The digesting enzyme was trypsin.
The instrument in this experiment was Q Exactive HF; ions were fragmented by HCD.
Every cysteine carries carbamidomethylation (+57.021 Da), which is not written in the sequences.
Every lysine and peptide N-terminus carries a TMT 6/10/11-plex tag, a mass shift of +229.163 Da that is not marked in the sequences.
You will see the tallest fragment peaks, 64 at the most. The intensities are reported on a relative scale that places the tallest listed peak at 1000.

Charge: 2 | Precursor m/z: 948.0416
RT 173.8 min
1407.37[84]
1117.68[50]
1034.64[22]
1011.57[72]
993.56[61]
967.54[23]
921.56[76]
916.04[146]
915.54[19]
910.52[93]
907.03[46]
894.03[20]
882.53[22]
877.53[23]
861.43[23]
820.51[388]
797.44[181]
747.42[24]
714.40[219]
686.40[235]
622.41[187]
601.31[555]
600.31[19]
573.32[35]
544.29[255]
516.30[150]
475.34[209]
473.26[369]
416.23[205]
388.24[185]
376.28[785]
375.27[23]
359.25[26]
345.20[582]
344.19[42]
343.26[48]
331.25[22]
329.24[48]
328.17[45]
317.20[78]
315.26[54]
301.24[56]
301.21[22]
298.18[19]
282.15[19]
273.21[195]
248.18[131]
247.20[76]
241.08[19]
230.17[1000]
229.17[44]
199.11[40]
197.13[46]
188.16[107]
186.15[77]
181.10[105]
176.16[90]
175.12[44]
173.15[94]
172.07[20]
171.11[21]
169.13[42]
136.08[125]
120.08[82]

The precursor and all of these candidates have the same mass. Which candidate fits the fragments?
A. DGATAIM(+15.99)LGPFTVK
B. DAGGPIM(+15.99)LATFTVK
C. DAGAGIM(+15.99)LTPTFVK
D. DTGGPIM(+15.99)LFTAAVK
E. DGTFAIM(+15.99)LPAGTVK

The answer is C.

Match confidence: 99%
Explained peaks: imm(F) = 120.08; int. GI = 171.11; int. TP-H2O = 181.10; int. TP = 199.11; whole tag = 230.17; a1 = 317.20; b1 = 345.20; y1-NH3 = 359.25; y1 = 376.28; a2 = 388.24; b2 = 416.23; b3 = 473.26; y2 = 475.34; a4 = 516.30; b4 = 544.29; a5 = 573.32; b5 = 601.31; y3 = 622.41; a6 = 686.40; b6 = 714.40; b7-CH4SO = 797.44; y5 = 820.51; b7 = 861.43; b8-CH4SO = 910.52; precursor-CH4SO++ = 916.04; y6 = 921.56; b9-CH4SO = 1011.57; y7 = 1034.64; y8-CH4SO = 1117.68